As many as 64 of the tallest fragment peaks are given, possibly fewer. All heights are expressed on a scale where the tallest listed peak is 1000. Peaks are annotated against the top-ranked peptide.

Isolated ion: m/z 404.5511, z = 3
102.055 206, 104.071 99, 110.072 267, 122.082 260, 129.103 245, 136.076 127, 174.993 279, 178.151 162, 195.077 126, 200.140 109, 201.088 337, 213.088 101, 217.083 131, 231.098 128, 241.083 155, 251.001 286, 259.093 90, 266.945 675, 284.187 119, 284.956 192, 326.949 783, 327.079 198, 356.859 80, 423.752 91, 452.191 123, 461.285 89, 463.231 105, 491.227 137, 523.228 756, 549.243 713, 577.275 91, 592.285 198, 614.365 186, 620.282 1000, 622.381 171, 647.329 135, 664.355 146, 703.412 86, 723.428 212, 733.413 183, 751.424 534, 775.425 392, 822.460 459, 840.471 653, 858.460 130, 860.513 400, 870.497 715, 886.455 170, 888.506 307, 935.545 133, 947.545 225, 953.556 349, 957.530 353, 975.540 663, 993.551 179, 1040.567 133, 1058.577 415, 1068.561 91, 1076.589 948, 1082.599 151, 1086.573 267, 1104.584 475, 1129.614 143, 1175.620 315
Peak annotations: 703.412 -> y6, 840.471 -> y7 +H, 953.556 -> y8 +I, 1082.599 -> y9 +E, 259.093 -> b2 +EE, 993.551 -> b8, 201.088 -> y2-H2O, 822.460 -> y7-H2O, 935.545 -> y8-H2O, 241.083 -> b2-H2O, 491.227 -> b4-H2O, 647.329 -> b5-H2O, 775.425 -> b6-H2O, 888.506 -> b7-H2O, 975.540 -> b8-H2O, 1104.584 -> b9-H2O, 102.055 -> a1, 231.098 -> a2, 110.072 -> H immonium
Proposed peptides:
  EEIHRKLSEA (confidence 99%)
Modifications: none
Formula: C51H86N16O18
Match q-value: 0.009
Source protein: COP9 signalosome complex subunit 1 (GPS1, Q13098)
Location: 92-101
Species: Homo sapiens

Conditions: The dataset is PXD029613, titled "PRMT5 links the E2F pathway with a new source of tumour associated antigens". The sample was sourced from Homo sapiens. Recorded for this sample: strain: HCT116; material: colon cancer cells. Enzyme field: none; sample not digested. These spectra were measured on Orbitrap Fusion Lumos.